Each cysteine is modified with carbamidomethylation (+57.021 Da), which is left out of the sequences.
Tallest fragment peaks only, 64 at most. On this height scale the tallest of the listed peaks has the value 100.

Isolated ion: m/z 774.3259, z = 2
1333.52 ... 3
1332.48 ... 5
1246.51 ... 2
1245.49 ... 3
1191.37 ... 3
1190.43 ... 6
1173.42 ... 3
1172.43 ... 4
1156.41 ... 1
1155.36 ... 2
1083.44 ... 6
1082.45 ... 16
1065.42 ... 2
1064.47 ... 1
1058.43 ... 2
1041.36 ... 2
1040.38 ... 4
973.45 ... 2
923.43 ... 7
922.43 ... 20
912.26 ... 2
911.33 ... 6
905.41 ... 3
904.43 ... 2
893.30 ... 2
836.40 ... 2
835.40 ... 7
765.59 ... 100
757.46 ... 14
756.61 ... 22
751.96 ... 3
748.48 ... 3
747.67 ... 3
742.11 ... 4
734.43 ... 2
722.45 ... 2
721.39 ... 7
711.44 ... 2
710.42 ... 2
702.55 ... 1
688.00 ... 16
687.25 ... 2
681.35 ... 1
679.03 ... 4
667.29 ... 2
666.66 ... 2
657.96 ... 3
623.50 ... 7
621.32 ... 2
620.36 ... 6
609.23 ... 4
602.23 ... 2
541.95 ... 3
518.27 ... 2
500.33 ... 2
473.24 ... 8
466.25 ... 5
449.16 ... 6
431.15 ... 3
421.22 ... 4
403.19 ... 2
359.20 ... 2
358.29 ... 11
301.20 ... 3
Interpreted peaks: 301.20 -> y3 +PGK, 358.29 -> y4 +G, 473.24 -> y5 +D, 620.36 -> y6 +F, 721.39 -> y7 +T, 835.40 -> y8 +N, 922.43 -> y9 +S, 1082.45 -> y10 +C, 541.95 -> y10 2+, 1245.49 -> y11 +Y, 623.50 -> y11 2+, 1332.48 -> y12 +S, 466.25 -> b4, 1190.43 -> b10, 904.43 -> y9-H2O, 905.41 -> y9-NH3, 1064.47 -> y10-H2O, 449.16 -> b4-NH3, 609.23 -> b5-NH3, 911.33 -> b8-NH3, 1172.43 -> b10-H2O, 765.59 -> parent-H2O 2+, 359.20 -> y4 isotope, 621.32 -> y6 isotope, 722.45 -> y7 isotope, 836.40 -> y8 isotope, 912.26 -> b8-NH3 isotope, 923.43 -> y9 isotope, 1083.44 -> y10 isotope, 1191.37 -> b10 isotope, 1246.51 -> y11 isotope, 1333.52 -> y12 isotope
Shortlist:
  QSSYCSNTFDGPGK | 0.99
Mods: only the fixed ones
Chemical formula: C64H94N18O25S
Precursor error: +0.9 ppm
Bond coverage: 10 of 13
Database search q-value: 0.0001
Residues the ladder does not order: Q1-S2, P12-K14

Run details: The sample: run type: standard; material: synthetic tryptic peptide pool. Instrument used: Orbitrap Fusion ETD. Fragmentation used: CID. Expect fragment mass errors of up to 0.5 m/z. Source: synthetic peptides.